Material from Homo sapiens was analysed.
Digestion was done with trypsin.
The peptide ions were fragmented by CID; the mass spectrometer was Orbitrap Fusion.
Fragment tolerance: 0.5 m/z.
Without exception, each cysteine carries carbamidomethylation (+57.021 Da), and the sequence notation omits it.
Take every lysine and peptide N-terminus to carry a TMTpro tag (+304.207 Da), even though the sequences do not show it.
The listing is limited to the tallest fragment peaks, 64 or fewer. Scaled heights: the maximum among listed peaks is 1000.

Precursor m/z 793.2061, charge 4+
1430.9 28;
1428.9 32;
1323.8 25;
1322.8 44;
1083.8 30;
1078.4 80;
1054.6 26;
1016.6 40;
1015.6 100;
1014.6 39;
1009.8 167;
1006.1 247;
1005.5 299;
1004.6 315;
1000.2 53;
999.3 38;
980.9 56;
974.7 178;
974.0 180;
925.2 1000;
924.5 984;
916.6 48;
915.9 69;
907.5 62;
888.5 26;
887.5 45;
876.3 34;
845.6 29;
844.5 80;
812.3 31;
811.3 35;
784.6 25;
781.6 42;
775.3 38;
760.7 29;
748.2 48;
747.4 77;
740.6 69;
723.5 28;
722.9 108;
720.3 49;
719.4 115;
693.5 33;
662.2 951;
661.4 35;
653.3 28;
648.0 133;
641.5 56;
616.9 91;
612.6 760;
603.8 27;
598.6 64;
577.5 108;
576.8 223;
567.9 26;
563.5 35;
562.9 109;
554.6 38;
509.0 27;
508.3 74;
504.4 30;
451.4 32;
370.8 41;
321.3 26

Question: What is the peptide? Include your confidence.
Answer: AQHVFQHAVPQEGKPITNQK
Estimated probability: 99%

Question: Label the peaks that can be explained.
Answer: {"321.3": "b3++", "370.8": "b4++", "451.4": "y1+", "504.4": "b2+", "508.3": "b6++", "576.8": "b7++", "612.6": "b8++", "616.9": "y11+++", "641.5": "b3+", "662.2": "b9++", "693.5": "y3+", "719.4": "y14+++ or y7++", "722.9": "b14+++", "723.5": "b4-NH3+", "740.6": "b4+", "876.3": "y10++", "887.5": "b5+", "888.5": "b5+ isotope", "907.5": "y5+", "924.5": "y11++", "974.0": "y12++", "1004.6": "y6+", "1009.8": "y13++", "1015.6": "b6+", "1016.6": "b6+ isotope", "1078.4": "y14++", "1083.8": "b14++", "1322.8": "b9+", "1323.8": "b9+ isotope"}

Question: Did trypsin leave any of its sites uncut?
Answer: No missed cleavages.

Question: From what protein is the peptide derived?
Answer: Bleomycin hydrolase (BLMH, Q13867), residues 49 to 68.

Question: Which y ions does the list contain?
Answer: y1, y3, y5, y6, y10, y11, y12, y13 and y14.